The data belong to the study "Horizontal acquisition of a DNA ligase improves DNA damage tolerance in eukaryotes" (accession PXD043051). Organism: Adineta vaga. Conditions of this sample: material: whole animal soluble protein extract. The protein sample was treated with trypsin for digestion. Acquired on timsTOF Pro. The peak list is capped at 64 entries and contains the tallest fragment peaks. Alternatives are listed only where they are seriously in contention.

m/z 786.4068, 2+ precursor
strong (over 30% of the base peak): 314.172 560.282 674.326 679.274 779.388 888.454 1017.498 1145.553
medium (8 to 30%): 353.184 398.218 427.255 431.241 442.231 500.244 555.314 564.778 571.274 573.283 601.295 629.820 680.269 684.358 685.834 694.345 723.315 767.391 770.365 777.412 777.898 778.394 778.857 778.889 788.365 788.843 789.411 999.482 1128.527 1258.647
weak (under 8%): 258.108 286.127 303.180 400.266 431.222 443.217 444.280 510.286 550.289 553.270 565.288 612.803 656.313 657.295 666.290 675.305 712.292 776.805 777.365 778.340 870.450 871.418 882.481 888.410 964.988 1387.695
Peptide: AIELQETINEQQR
Probability: 0.80
Next best: AIELQETLNEQQR - 0.15
Fragment assignments, assuming the first: 303.180 (y2); 431.241 (y3); 560.282 (y4); 674.326 (y5); 888.454 (y7); 1017.498 (y8); 1145.553 (y9); 573.283 (y9 2+); 1258.647 (y10); 629.820 (y10 2+); 1387.695 (y11); 694.345 (y11 2+); 314.172 (b3); 427.255 (b4); 555.314 (b5); 684.358 (b6); 656.313 (y5-H2O); 657.295 (y5-NH3); 870.450 (y7-H2O); 871.418 (y7-NH3); 999.482 (y8-H2O); 500.244 (y8-H2O 2+); 1128.527 (y9-NH3); 564.778 (y9-NH3 2+); 685.834 (y11-NH3 2+); 767.391 (b7-H2O); 777.412 (parent-H2O 2+); 777.898 (parent-NH3 2+); 258.108 (int. QE); 778.394 (parent-NH3 2+ iso1); 778.889 (parent-NH3 2+ iso2); 779.388 (parent-NH3 2+ iso3)